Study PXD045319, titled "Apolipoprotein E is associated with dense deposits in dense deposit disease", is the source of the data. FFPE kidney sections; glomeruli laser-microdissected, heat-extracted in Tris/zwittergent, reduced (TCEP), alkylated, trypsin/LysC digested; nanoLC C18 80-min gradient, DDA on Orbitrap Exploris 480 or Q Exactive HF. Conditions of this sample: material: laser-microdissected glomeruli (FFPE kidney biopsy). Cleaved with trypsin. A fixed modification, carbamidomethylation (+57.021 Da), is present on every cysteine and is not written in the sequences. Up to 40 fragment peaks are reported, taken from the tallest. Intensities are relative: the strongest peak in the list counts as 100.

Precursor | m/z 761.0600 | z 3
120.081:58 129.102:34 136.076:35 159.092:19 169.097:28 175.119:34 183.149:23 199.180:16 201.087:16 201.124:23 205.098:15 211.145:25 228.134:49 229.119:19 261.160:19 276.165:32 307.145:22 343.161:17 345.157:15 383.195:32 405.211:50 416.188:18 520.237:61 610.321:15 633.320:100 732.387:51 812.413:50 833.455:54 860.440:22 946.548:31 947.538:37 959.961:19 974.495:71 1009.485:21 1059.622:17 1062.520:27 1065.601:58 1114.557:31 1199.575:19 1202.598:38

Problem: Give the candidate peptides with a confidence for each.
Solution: LNVEVDAAPAVDLNQVLN[Deamidated]ETR
Match confidence: 99%

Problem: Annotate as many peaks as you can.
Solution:
m/z 175.119: y1
m/z 276.165: y2
m/z 405.211: y3
m/z 520.237: y4
m/z 633.320: y5
m/z 732.387: y6
m/z 860.440: y7
m/z 974.495: y8
m/z 1202.598: y10
m/z 228.134: b2
m/z 812.413: b8
m/z 169.097: internal-AP
m/z 201.124: internal-VE-28
m/z 229.119: internal-VE
m/z 343.161: internal-NVE
m/z 610.321: internal-PAVDLN